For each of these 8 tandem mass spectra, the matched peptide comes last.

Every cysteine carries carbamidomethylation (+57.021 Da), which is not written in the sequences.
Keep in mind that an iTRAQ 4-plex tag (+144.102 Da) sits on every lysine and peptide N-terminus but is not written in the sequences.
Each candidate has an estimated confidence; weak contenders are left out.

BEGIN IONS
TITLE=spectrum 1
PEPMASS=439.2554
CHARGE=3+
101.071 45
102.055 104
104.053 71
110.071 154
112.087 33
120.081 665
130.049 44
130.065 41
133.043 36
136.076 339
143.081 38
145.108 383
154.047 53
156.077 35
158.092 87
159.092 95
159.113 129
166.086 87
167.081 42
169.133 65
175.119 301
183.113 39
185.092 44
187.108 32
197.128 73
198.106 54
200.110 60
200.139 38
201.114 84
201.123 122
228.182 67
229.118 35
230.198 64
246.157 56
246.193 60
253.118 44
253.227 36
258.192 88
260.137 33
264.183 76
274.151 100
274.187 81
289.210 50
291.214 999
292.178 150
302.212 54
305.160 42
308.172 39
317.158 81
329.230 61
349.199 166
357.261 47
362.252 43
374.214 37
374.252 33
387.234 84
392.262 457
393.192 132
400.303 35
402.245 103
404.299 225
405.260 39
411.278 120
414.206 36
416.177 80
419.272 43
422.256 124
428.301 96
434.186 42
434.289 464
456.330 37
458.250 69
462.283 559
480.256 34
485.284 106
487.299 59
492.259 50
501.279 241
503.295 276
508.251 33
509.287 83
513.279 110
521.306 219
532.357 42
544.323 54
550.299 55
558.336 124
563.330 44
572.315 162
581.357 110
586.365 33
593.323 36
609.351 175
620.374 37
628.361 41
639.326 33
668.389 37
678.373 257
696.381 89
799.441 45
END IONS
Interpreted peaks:
- y1 +K, 291.21
- y2 +T, 392.26
- y3 +E, 521.31
- y4 +V, 620.37
- b1 +F, 292.18
- b2 +G, 349.20
- b3 +L, 462.28
- b4 +F, 609.35
- b5 +S, 696.38
- y1-NH3, 274.19
- y2-H2O, 374.25
- y3-H2O, 503.30
- b5-H2O, 678.37
- a1, 264.18
- a3, 434.29
- a4, 581.36
- a5, 668.39
- internal-SV-CO, 159.11
- internal-SV, 187.11
- internal-VE-CO, 201.12
- internal-VE, 229.12
- immonium E, 102.06
- immonium F, 120.08
- cleaved tag, 145.11
Putative peptide: FGLFSVETK
Estimated confidence: 99%
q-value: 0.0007
Measured neutral mass: 1314.744 Da

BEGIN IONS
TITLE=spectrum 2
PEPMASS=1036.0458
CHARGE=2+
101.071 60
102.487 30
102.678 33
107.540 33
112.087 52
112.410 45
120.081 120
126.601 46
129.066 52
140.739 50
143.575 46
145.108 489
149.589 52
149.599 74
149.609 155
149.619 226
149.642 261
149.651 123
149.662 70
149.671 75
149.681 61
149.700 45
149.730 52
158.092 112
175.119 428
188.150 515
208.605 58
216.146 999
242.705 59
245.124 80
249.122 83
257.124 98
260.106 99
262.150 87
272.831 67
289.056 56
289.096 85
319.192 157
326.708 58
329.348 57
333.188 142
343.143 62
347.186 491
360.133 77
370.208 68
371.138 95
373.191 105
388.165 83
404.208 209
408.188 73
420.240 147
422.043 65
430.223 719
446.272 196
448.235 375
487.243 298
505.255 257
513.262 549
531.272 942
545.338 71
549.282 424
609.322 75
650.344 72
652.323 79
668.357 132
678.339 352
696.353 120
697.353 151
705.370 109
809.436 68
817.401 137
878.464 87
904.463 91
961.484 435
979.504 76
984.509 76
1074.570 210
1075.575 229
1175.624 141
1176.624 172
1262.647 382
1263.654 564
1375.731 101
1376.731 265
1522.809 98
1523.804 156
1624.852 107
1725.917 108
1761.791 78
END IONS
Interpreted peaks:
- y1 +R, 175.12
- y2 +S, 262.15
- y3 +A, 333.19
- y4 +I, 446.27
- y5 +V, 545.34
- y6 +C, 705.37
- y8 +AQ, 904.46
- y9 +G, 961.48
- y10 +L, 1074.57
- y11 +T, 1175.62
- y12 +S, 1262.65
- y13 +L, 1375.73
- y14 +F, 1522.81
- b1 +A, 216.15
- b2 +M, 347.19
- b3 +T, 448.24
- b4 +T, 549.28
- b5 +F, 696.35
- b6 +L, 809.44
- y1-NH3, 158.09
- y2-NH3, 245.12
- b3-H2O, 430.22
- b4-H2O, 531.27
- b5-H2O, 678.34
- b7-H2O, 878.46
- b8-H2O, 979.50
- a1, 188.15
- a2, 319.19
- a3, 420.24
- a5, 668.36
- internal-GA, 129.07
- internal-TF, 249.12
- internal-GAQ, 257.12
- internal-CV, 260.11
- internal-QC, 289.10
- internal-AQC, 360.13
- internal-LGAQ, 370.21
- internal-CVI, 373.19
- internal-QCV, 388.17
- immonium Q, 101.07
- immonium R-NH3, 112.09
- immonium F, 120.08
- cleaved tag, 145.11
- y10 M+1, 1075.58
- y11 M+1, 1176.62
- y12 M+1, 1263.65
- y14 M+1, 1523.80
Putative peptide: AMTTFLSTLGAQCVIASR
Estimated confidence: 99%
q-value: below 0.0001
Measured neutral mass: 2070.077 Da

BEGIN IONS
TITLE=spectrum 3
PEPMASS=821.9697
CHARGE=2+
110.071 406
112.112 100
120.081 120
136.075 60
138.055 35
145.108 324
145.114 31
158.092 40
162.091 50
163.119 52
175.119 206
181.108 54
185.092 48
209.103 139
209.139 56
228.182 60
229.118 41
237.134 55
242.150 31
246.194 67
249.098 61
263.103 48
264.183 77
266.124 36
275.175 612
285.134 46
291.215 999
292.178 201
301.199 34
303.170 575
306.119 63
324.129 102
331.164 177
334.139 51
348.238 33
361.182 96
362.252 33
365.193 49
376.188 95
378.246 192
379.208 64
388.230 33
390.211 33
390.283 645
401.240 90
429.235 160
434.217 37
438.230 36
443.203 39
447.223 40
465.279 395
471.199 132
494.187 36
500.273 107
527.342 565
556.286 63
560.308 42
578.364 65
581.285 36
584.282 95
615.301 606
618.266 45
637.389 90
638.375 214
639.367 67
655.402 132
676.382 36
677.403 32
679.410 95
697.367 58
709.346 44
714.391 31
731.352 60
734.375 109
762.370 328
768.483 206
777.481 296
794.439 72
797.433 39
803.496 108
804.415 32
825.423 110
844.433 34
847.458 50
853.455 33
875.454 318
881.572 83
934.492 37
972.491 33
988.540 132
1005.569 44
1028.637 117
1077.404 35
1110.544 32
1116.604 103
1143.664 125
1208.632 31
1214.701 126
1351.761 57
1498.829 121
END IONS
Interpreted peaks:
- y1 +K, 291.22
- y2 +V, 390.28
- y3 +H, 527.34
- y4 +Q, 655.40
- y5 +L, 768.48
- y6 +L, 881.57
- y7 +F, 1028.64
- y8 +D, 1143.66
- y9 +A, 1214.70
- y10 +H, 1351.76
- y10(2+), 676.38
- b1 +F, 292.18
- b2 +H, 429.24
- b3 +A, 500.27
- b4 +D, 615.30
- b5 +F, 762.37
- b6 +L, 875.45
- b6(2+), 438.23
- b7 +L, 988.54
- b8 +Q, 1116.60
- y4-H2O, 637.39
- y4-NH3, 638.38
- a1, 264.18
- a2, 401.24
- a5, 734.38
- a6, 847.46
- internal-HA-CO, 181.11
- internal-HA, 209.10
- internal-HV-CO, 209.14
- internal-HV, 237.13
- internal-LQ, 242.15
- internal-DF, 263.10
- internal-QH, 266.12
- internal-HAD, 324.13
- internal-ADF, 334.14
- internal-QHV, 365.19
- internal-DFL, 376.19
- internal-LQH, 379.21
- internal-ADFL, 447.22
- internal-HADF, 471.20
- immonium H, 110.07
- immonium F, 120.08
- cleaved tag, 145.11
Putative peptide: FHADFLLQHVK
Estimated confidence: 99%
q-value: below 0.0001
Measured neutral mass: 1641.925 Da

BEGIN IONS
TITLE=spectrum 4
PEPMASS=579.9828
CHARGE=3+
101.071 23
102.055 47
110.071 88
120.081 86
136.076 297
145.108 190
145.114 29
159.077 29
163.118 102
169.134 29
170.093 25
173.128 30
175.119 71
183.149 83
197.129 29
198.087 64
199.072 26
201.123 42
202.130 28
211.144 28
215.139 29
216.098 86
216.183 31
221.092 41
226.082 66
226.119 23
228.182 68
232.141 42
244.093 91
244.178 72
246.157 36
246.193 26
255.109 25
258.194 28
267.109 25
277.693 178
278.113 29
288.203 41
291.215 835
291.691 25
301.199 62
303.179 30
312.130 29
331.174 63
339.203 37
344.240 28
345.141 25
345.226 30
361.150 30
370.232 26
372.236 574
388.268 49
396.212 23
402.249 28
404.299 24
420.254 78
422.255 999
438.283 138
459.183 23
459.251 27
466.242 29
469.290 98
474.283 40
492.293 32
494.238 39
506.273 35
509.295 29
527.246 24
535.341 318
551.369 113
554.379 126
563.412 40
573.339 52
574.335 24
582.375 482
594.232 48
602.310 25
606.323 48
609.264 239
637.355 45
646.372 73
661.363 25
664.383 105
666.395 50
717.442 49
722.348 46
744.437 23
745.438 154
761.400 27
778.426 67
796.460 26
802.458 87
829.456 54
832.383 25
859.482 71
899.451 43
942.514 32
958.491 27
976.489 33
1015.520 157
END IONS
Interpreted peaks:
- y1 +K, 291.22
- y2 +M, 422.26
- y3 +I, 535.34
- y4 +E, 664.38
- y5 +N, 778.43
- b1 +V, 244.18
- b2 +Q, 372.24
- b3 +P, 469.29
- b4 +I, 582.38
- b5 +Y, 745.44
- b6 +G, 802.46
- b7 +G, 859.48
- y4-H2O, 646.37
- y5-NH3, 761.40
- y8-NH3, 976.49
- b8-H2O, 942.51
- a1, 216.18
- a2, 344.24
- a4, 554.38
- a5, 717.44
- internal-GT, 159.08
- internal-PI-CO, 183.15
- internal-TN-H2O, 198.09
- internal-PI, 211.14
- internal-TN, 216.10
- internal-YG, 221.09
- internal-NE-H2O, 226.08
- internal-QP, 226.12
- internal-NE, 244.09
- internal-YGG, 278.11
- internal-QPI, 339.20
- internal-TNE, 345.14
- immonium Q, 101.07
- immonium E, 102.06
- immonium Y, 136.08
- cleaved tag, 145.11
Putative peptide: VQPIYGGTNEIMK
Estimated confidence: 99%
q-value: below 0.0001
Measured neutral mass: 1736.927 Da

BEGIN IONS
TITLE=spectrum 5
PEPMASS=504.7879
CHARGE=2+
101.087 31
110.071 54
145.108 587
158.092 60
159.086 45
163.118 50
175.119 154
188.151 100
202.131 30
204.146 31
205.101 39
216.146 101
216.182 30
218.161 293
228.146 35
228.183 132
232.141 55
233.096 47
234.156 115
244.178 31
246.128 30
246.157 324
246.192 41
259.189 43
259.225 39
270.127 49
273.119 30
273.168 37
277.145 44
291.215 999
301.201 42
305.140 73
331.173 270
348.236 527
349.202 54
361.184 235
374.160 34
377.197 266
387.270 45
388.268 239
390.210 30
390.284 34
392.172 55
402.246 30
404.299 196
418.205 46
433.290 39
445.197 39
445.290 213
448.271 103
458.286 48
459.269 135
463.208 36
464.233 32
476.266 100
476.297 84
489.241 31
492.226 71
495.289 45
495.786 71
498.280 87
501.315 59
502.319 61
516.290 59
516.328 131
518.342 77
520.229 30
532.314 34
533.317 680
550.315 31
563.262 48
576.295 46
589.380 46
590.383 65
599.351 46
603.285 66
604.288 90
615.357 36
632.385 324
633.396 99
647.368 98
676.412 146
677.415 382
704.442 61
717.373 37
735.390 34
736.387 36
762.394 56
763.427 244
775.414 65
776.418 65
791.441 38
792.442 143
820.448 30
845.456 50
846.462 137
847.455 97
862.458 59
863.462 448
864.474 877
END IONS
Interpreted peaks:
- y1 +K, 291.22
- y2 +G, 348.24
- y3 +Q, 476.30
- y4 +G, 533.32
- y5 +V, 632.39
- y6 +M, 763.43
- b1 +T, 246.16
- b2 +M, 377.20
- b3 +V, 476.27
- y3-H2O, 458.29
- y3-NH3, 459.27
- y4-NH3, 516.29
- y5-NH3, 615.36
- a1, 218.16
- a2, 349.20
- a3, 448.27
- parent-H2O(2+), 495.79
- cleaved tag, 145.11
Putative peptide: TMVGQGK
Estimated confidence: 90%
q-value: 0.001
Measured neutral mass: 1007.561 Da

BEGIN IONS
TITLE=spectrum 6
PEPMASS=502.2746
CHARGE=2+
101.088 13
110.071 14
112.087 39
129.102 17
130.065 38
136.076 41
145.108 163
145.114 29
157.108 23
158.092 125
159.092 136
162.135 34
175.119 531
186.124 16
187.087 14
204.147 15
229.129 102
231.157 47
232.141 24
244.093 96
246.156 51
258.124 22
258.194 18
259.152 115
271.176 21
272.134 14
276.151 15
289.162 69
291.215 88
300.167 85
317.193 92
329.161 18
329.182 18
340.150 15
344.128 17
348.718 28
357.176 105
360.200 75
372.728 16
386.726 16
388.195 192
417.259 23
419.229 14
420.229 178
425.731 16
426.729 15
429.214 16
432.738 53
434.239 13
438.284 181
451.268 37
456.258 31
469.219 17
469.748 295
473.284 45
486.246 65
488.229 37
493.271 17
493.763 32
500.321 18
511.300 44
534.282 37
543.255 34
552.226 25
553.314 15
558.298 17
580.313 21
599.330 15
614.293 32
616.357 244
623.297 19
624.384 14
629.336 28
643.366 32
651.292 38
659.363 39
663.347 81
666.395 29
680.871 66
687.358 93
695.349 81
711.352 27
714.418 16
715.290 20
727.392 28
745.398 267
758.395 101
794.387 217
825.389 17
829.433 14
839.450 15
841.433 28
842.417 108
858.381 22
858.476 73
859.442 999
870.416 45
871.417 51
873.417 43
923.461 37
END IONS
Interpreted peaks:
- y1 +R, 175.12
- y2 +A, 246.16
- y3 +A, 317.19
- y5 +LW, 616.36
- y6 +E, 745.40
- b1 +N, 259.15
- b2 +E, 388.20
- b4 +LW, 687.36
- b5 +A, 758.40
- b6 +A, 829.43
- y1-H2O, 157.11
- y1-NH3, 158.09
- y2-NH3, 229.13
- y3-NH3, 300.17
- y4-NH3, 486.25
- y5-NH3, 599.33
- y6-H2O, 727.39
- a1, 231.16
- a2, 360.20
- a3, 473.28
- a4, 659.36
- parent-H2O(2+), 493.27
- parent-NH3(2+), 493.76
- internal-WAA, 329.16
- internal-ELW, 429.21
- immonium R-NH3, 112.09
- immonium W, 159.09
- cleaved tag, 145.11
Putative peptide: NELWAAR
Estimated confidence: 95%
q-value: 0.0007
Measured neutral mass: 1002.535 Da

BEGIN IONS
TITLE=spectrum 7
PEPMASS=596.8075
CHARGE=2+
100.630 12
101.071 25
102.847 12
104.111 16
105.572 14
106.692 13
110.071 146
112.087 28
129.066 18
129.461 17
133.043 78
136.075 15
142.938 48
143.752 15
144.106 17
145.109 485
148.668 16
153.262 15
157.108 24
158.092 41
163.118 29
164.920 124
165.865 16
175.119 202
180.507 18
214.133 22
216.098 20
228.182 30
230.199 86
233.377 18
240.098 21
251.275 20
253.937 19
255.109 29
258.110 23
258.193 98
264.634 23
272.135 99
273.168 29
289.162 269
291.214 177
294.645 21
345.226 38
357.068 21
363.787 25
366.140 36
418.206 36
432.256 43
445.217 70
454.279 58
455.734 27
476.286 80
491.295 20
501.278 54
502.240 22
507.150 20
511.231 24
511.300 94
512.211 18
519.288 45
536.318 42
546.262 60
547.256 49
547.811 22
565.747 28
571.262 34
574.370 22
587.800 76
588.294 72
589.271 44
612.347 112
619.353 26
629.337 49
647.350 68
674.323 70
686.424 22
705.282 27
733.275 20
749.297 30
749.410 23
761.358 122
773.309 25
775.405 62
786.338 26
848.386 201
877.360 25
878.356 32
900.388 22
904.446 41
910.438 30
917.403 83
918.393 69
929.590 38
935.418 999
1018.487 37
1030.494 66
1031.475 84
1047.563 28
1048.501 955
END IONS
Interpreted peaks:
- y1 +R, 175.12
- y2 +N, 289.16
- y3 +E, 418.21
- y4 +Q, 546.26
- y5 +Q, 674.32
- y6 +S, 761.36
- y7 +S, 848.39
- y8 +S, 935.42
- b1 +I, 258.19
- b2 +S, 345.23
- b3 +S, 432.26
- b4 +S, 519.29
- b5 +Q, 647.35
- b6 +Q, 775.41
- b7 +E, 904.45
- b8 +N, 1018.49
- y1-H2O, 157.11
- y1-NH3, 158.09
- y2-NH3, 272.14
- y4-H2O(2+), 264.63
- y8-H2O, 917.40
- y8-NH3, 918.39
- b4-H2O, 501.28
- b5-H2O, 629.34
- a1, 230.20
- a4, 491.30
- a5, 619.35
- parent-H2O(2+), 587.80
- parent-NH3(2+), 588.29
- internal-SQ, 216.10
- internal-QE-H2O, 240.10
- internal-QE, 258.11
- immonium Q, 101.07
- immonium R-NH3, 112.09
- cleaved tag, 145.11
Putative peptide: ISSSQQENR
Estimated confidence: 99%
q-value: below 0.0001
Measured neutral mass: 1191.600 Da

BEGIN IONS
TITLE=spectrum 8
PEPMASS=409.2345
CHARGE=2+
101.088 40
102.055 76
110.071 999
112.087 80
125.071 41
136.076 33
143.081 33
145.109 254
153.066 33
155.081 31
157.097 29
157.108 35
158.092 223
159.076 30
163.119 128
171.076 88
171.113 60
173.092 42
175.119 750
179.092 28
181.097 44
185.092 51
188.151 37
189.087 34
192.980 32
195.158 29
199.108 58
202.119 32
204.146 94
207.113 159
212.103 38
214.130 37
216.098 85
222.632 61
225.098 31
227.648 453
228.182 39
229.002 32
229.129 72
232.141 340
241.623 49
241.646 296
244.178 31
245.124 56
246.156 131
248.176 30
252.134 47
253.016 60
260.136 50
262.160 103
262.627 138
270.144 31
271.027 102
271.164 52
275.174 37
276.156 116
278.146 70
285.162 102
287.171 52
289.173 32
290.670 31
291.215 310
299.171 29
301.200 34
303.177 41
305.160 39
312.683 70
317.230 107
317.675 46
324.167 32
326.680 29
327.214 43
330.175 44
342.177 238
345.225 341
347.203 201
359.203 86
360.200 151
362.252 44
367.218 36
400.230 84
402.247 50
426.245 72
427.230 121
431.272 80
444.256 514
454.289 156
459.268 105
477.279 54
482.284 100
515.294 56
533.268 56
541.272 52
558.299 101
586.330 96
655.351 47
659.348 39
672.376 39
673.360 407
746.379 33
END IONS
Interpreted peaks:
- y1 +R, 175.12
- y3 +PS, 359.20
- y5 +GV, 515.29
- y6 +A, 586.33
- b1 +S, 232.14
- b2 +A, 303.18
- b3 +G, 360.20
- b4 +V, 459.27
- y1-H2O, 157.11
- y1-NH3, 158.09
- y2-NH3, 245.12
- y3-NH3, 342.18
- a1, 204.15
- a4, 431.27
- parent-H2O(2+), 400.23
- immonium R-NH3, 112.09
- cleaved tag, 145.11
Putative peptide: SAGVPSR
Estimated confidence: 90%
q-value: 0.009
Measured neutral mass: 816.454 Da

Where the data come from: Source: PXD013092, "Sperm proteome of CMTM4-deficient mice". Sample species: Mus musculus. Sample details: material: sperm; itraq mix: Cmtm4 knockout and wild type. Protease used: trypsin. Instrument | Q Exactive.